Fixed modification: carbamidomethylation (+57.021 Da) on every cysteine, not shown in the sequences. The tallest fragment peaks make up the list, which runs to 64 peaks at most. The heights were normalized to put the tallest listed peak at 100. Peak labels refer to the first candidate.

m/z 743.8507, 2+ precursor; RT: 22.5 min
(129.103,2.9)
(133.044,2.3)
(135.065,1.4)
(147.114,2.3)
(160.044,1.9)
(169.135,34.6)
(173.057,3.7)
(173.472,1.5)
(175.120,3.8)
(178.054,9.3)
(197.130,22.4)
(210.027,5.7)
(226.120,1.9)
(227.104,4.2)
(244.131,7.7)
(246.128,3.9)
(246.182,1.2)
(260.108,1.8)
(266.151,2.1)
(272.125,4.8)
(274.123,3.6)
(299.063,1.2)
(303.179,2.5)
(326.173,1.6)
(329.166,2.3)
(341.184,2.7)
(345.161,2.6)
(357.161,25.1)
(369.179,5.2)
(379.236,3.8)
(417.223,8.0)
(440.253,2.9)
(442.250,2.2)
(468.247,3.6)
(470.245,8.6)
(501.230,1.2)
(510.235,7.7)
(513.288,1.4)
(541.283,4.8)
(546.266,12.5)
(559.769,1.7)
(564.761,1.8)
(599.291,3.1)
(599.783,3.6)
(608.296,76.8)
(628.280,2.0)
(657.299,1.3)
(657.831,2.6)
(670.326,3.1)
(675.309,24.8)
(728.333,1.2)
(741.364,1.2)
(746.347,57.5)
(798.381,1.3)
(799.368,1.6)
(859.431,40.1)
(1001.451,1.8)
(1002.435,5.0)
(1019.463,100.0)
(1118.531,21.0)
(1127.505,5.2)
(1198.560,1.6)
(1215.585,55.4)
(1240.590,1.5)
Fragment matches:
175.120 y1 +R
303.179 y2 +Q
417.223 y3 +N
546.266 y4 +E
675.309 y5 +E
746.347 y6 +A
859.431 y7 +L
1019.463 y8 +C
510.235 y8++
1118.531 y9 +V
559.769 y9++
1215.585 y10 +P
608.296 y10++
657.831 y11++ +V
173.057 b2 +N[Deamidated]G
272.125 b3 +V
369.179 b4 +P
468.247 b5 +V
628.280 b6 +C
741.364 b7 +L
657.299 y5-H2O
728.333 y6-H2O
1001.451 y8-H2O
1002.435 y8-NH3
501.230 y8-H2O++
1198.560 y10-NH3
599.291 y10-H2O++
599.783 y10-NH3++
244.131 a3
341.184 a4
440.253 a5
169.135 internal-VP-CO
197.130 internal-VP
246.128 internal-CL-CO
260.108 internal-VC
274.123 internal-CL
345.161 internal-CLA
357.161 internal-PVC
470.245 internal-PVCL
541.283 internal-PVCLA
670.326 internal-PVCLAE
133.044 imm. C(cam)
Best hit: N[Deamidated]GVPVCLAEENQR [0.99]
Chemical formula: C60H99N19O23S
Explained intensity: 91%
Backbone bonds with an ion: 11 of 12
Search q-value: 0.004
Organism: Kuenenia stuttgartiensis
Neutral mass: 1485.687 Da
Residues the ladder does not order: N1-G2

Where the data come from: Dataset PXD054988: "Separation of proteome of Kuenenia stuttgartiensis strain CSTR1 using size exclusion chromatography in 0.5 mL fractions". The sample was prepared from Candidatus Kuenenia stuttgartensis. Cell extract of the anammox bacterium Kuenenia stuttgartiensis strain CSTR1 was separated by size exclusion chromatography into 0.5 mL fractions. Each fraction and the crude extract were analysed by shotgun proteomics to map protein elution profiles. The protein sample was treated with trypsin for digestion. Data were collected with HCD fragmentation on Orbitrap Fusion.